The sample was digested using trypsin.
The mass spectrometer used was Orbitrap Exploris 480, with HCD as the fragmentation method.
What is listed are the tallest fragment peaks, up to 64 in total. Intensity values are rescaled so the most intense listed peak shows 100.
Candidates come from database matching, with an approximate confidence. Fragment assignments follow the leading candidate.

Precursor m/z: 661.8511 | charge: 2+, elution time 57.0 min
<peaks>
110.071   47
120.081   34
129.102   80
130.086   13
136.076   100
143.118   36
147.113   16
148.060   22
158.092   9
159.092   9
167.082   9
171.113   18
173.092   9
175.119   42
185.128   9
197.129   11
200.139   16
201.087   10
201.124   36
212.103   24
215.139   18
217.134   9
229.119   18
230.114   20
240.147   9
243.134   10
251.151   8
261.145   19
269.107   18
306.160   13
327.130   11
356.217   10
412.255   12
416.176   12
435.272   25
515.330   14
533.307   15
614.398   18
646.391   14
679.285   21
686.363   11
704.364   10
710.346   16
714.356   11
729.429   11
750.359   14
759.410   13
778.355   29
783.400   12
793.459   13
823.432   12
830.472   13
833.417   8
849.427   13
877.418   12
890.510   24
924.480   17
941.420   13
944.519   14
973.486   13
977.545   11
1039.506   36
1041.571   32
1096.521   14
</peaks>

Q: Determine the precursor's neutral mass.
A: First m/z − 1.00728, then × 2: 1321.688 Da.

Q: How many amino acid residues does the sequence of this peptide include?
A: It contains 11 residues.

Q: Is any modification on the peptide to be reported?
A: None to report.

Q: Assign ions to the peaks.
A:
147.113 → y1
710.346 → y5
823.432 → y6
924.480 → y7
1039.506 → y8
171.113 → b2
129.102 → y1-H2O
130.086 → y1-NH3
143.118 → a2
136.076 → imm Y

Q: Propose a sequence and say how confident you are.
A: GLIDTIDEYRK
How sure: 99%